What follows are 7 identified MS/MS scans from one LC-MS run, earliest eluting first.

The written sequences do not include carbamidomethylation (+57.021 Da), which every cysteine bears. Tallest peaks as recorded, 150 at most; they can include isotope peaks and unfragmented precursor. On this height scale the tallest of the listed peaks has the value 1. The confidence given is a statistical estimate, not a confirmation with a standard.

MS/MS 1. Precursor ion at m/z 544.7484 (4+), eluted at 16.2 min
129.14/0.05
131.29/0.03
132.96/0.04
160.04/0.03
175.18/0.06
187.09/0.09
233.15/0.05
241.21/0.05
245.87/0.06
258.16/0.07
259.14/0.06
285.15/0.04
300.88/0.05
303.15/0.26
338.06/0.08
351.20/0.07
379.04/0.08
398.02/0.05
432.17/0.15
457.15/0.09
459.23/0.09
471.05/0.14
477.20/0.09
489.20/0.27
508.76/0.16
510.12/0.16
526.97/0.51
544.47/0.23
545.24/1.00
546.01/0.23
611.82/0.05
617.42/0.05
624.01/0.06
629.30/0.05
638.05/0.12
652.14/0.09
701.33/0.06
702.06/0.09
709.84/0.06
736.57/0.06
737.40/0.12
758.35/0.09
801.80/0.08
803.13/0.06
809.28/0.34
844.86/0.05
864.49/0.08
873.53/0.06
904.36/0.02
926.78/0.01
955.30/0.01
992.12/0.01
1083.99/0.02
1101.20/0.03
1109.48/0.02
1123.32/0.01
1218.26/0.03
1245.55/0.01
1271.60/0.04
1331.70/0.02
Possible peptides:
#1 KEEEEEEEGRGVASGAGEGAR	firm, 99%
Formula: C85H138N28O39; Organism: Danio rerio; Order taken from the database: K1-E2, E7-R10, A13-S14, G19-A20
Peak assignments:
175.18	y1
303.15	y3
432.17	y4
489.20	y5
617.42	y7
702.06	y15 2+
258.16	b2
1245.55	b10
652.14	b11 2+
701.33	b12 2+
809.28	b15 2+
844.86	b16 2+
285.15	y3-H2O
758.35	y9-NH3
457.15	y11-H2O 2+
241.21	b2-NH3

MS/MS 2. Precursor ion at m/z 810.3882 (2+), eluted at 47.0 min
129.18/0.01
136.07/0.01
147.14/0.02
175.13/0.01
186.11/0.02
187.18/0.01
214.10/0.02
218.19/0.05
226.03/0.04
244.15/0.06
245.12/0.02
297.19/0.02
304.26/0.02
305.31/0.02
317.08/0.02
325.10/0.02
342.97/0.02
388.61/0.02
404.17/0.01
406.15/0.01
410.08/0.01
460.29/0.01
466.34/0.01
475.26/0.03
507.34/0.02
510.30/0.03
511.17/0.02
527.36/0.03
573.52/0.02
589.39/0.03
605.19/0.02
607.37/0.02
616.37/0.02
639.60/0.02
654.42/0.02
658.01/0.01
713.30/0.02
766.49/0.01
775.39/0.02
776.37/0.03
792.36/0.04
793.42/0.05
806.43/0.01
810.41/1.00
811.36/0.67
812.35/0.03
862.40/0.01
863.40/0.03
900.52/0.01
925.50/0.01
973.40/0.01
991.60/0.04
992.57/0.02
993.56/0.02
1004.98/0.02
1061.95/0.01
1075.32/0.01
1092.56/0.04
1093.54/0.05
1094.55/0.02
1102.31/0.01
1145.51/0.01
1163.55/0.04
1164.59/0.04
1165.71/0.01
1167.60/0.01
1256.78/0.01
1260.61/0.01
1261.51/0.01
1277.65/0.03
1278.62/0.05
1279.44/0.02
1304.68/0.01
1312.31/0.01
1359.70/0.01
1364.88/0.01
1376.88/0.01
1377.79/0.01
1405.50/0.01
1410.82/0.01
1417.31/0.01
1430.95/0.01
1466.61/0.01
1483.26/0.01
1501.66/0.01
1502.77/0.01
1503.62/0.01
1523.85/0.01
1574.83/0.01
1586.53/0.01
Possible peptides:
#1 ENVNATENCISAVAK	firm, 99%
Formula: C65H110N20O26S; Organism: Danio rerio; Order taken from the database: E1-N2, N8-I10, S11-V13
Peak assignments:
147.14	y1
218.19	y2
475.26	y5
862.40	y8
991.60	y9
1092.56	y10
1163.55	y11
1277.65	y12
639.60	y12 2+
1376.88	y13
244.15	b2
1145.51	b10
129.18	y1-H2O
1260.61	y12-NH3
1359.70	y13-NH3
226.03	b2-H2O
325.10	b3-H2O
510.30	b5-H2O
992.57	y9 isotope
1261.51	y12-NH3 isotope
1377.79	y13 isotope

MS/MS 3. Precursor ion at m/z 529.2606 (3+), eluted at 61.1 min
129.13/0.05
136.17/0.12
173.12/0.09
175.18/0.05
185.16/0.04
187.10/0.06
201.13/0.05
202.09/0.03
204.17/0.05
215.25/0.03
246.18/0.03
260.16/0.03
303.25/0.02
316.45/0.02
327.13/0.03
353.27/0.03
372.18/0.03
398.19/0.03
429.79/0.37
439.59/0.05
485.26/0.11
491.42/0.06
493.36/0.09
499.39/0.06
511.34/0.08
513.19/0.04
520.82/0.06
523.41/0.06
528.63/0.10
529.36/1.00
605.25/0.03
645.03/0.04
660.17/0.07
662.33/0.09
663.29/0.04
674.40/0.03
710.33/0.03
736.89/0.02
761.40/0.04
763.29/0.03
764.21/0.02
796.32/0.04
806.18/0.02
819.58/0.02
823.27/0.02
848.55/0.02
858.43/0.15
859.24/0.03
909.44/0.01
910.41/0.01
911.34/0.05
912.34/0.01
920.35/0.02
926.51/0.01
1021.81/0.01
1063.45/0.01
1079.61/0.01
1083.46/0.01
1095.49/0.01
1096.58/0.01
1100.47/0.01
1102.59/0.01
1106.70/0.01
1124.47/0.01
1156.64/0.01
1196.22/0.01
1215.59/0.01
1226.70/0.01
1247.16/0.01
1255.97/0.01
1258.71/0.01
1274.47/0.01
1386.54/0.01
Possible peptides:
#1 FDHIFYTGNSTVGK	firm, 99%
Formula: C73H104N18O22; Organism: Danio rerio; Order taken from the database: F1-I4, T7-G8, S10-T11, G13-K14
Peak assignments:
204.17	y2
303.25	y3
605.25	y6
763.29	y8
926.51	y9
513.19	b4
660.17	b5
823.27	b6
1095.49	b9
129.13	y1-H2O
187.10	y2-NH3
372.18	a3
485.26	a4
662.33	y7 or y12 2+
523.41	prec-H2O 3+
136.17	immonium Y
764.21	y8 isotope
1096.58	b9 isotope

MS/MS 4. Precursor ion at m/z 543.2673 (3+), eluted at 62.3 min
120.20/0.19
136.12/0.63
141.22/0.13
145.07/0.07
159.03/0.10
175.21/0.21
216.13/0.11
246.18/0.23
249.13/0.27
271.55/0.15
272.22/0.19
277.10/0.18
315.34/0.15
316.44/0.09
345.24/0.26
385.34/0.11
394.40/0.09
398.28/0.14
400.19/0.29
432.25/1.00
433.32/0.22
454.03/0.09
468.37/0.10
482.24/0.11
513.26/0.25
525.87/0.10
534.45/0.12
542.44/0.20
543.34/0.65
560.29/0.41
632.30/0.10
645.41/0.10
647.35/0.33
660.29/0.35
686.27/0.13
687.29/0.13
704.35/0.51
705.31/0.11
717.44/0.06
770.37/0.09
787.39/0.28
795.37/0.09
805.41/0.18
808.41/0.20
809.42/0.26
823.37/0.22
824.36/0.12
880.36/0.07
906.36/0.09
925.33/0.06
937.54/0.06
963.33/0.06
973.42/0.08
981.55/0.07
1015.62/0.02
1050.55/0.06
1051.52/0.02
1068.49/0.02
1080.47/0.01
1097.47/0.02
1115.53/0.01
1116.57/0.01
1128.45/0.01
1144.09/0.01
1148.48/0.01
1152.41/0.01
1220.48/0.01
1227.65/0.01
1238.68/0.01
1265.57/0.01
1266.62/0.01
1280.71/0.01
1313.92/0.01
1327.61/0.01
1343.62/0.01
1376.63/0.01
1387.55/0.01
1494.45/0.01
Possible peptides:
#1 FDHIFYTGSQSVAR	firm, 99%
Formula: C74H106N20O22; Organism: Danio rerio; Order taken from the database: F1-H3
Peak assignments:
175.21	y1
246.18	y2
345.24	y3
432.25	y4
560.29	y5
647.35	y6
704.35	y7
1115.53	y10
400.19	b3
513.26	b4
660.29	b5
823.37	b6
981.55	b8
1068.49	b9
787.39	y8-H2O
394.40	y8-H2O 2+
1097.47	y10-H2O
963.33	b8-H2O
482.24	b8-H2O 2+
1050.55	b9-H2O
525.87	b9-H2O 2+
632.30	a5
795.37	a6
805.41	y8 or b6-H2O
136.12	immonium Y
433.32	y4 isotope
705.31	y7 isotope
824.36	b6 isotope
1051.52	b9-H2O isotope
1116.57	y10 isotope

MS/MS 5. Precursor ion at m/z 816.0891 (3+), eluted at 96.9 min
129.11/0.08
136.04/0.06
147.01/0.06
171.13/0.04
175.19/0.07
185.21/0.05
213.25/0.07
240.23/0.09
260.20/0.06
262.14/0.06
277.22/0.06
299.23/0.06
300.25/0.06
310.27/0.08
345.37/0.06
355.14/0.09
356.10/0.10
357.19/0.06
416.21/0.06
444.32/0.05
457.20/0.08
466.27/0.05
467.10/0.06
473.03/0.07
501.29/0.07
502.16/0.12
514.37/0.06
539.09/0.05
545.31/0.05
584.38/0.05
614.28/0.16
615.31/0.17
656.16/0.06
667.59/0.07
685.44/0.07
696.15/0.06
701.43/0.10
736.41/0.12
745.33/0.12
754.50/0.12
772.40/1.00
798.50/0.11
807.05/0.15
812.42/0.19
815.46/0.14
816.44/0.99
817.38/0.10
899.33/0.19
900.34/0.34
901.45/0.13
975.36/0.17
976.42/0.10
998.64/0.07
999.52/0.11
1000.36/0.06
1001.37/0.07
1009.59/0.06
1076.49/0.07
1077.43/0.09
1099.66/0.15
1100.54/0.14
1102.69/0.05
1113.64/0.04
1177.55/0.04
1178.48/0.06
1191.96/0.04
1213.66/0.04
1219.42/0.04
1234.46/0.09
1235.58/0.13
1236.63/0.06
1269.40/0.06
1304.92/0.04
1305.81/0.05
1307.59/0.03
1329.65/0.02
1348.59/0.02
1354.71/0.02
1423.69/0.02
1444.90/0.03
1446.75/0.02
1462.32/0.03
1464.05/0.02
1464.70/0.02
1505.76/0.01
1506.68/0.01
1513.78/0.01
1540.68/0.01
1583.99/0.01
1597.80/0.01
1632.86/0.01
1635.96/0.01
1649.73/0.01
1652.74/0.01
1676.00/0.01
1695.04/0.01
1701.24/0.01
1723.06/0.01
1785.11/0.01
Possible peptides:
#1 KESVGTVIGIDLGTTYSCVGVYK	firm, 99%
Formula: C108H176N26O36S; Organism: Danio rerio; Order taken from the database: K1-S3, T6-V7, G9-D11, S17-V19, G20-V21
Peak assignments:
147.01	y1
310.27	y2
466.27	y4
812.42	y7
975.36	y8
1076.49	y9
1177.55	y10
1234.46	y11
1632.86	y15
345.37	b3
444.32	b4
501.29	b5
701.43	b7
1099.66	b11
736.41	b15 2+
129.11	y1-H2O
240.23	b2-H2O
584.38	b6-H2O
136.04	immonium Y
976.42	y8 isotope

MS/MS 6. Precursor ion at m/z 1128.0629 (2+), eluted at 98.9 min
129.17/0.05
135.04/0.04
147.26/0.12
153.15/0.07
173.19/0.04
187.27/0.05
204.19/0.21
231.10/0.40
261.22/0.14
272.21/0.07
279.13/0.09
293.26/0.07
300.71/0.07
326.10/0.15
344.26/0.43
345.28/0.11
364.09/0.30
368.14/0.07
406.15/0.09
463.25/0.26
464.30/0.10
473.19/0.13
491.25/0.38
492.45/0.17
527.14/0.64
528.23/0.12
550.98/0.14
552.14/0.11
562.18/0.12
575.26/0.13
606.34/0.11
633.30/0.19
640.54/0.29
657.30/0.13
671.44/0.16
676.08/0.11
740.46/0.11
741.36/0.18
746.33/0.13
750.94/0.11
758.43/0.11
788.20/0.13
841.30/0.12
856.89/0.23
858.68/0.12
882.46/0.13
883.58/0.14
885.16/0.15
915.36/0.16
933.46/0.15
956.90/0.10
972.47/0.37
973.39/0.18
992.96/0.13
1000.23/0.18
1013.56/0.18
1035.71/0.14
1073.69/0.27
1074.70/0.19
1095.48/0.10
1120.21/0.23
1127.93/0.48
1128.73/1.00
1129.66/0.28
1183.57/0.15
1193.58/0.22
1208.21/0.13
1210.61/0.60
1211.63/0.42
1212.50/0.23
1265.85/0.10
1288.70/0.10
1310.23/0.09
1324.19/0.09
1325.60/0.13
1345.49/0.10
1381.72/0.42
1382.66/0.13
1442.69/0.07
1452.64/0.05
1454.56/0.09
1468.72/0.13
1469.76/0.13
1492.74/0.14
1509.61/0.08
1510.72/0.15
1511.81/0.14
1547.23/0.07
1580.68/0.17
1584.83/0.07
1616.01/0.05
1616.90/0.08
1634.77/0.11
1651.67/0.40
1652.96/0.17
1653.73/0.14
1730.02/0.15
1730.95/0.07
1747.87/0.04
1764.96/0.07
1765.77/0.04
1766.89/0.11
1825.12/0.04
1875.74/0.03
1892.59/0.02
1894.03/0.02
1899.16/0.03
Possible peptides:
#1 TELFIAAEGIHTGQFIYCGK	firm, 99%
Formula: C103H155N25O30S; Organism: Danio rerio; Order taken from the database: T1-E2, E8-I10
Peak assignments:
147.26	y1
204.19	y2
364.09	y3
527.14	y4
640.54	y5
915.36	y7
972.47	y8
1073.69	y9
1210.61	y10
1509.61	y13
1580.68	y14
1651.67	y15
1764.96	y16
231.10	b2
344.26	b3
491.25	b4
746.33	b7
1468.72	b14
1616.01	b15
129.17	y1-H2O
187.27	y2-NH3
1492.74	y13-NH3
1634.77	y15-NH3
1747.87	y16-NH3
1894.03	y17-H2O
326.10	b3-H2O
473.19	b4-H2O
657.30	b6-H2O
463.25	a4
528.23	y4 isotope
973.39	y8 isotope
1074.70	y9 isotope
1211.63	y10 isotope
1469.76	b14 isotope
1765.77	y16 isotope

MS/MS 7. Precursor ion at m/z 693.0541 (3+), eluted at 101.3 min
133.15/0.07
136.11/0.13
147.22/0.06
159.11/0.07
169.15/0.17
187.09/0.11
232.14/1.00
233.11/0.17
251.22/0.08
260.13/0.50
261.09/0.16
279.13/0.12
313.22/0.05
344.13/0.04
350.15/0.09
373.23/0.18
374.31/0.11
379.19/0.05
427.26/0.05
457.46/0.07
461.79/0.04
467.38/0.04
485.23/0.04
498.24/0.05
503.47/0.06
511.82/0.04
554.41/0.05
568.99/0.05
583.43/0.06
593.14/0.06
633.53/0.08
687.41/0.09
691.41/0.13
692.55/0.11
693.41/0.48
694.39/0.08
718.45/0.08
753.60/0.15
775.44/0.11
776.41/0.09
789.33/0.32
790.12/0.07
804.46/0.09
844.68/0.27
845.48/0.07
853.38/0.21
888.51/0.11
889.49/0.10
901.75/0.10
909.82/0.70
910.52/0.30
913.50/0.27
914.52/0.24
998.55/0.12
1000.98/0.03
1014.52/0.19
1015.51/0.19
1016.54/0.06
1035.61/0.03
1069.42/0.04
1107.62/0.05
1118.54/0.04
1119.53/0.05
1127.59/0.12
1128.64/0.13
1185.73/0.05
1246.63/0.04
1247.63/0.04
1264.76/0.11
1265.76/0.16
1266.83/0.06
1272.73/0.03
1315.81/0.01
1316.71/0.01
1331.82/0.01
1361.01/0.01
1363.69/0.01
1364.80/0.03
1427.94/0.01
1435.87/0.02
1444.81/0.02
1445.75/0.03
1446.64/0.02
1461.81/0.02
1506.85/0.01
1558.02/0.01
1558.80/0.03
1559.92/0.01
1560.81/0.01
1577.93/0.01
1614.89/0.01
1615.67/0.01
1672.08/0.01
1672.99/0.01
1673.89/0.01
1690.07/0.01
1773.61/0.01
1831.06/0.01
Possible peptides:
#1 CVLQAAAVHLTPVTLELGGK	firm, 99%
Formula: C92H157N25O27S; Organism: Danio rerio; Order taken from the database: C1-V2, P12-T14, L15-L17, G18-K20
Peak assignments:
261.09	y3
913.50	y9
457.46	y9 2+
1014.52	y10
1127.59	y11
1264.76	y12
1363.69	y13
753.60	y15 2+
789.33	y16 2+
853.38	y17 2+
568.99	y17 3+
909.82	y18 2+
260.13	b2
373.23	b3
251.22	b4 2+
1461.81	b14
485.23	y5-H2O
1246.63	y12-H2O
1247.63	y12-NH3
1558.80	y16-H2O
133.15	a1
232.14	a2
187.09	y2-NH3 or b3 2+
1559.92	y16-H2O isotope

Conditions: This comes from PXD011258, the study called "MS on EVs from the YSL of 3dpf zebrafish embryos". Material from Danio rerio was analysed. The study characterises extracellular vesicles (exosomes) in zebrafish using CD63-pHluorin as a marker. EVs from cultured zebrafish fibroblasts were profiled first. Then EVs from dissociated 3 dpf embryos expressing CD63-pHluorin in the yolk syncytial layer were enriched by GFP-trap and compared with a background pull-down from non-expressing control embryos. Embryos dissociated with collagenase I; exosomes isolated from supernatant by ultracentrifugation; GFP-trap enrichment; nanoLC C18 100 min gradient on Orbitrap Fusion, HCD with ion trap MS2. The sample: material: extracellular vesicles. Peptides were produced with trypsin as the protease. Spectra from LTQ Orbitrap, fragmentation method HCD. Fragments were measured at unit resolution, so match them within 0.5 m/z.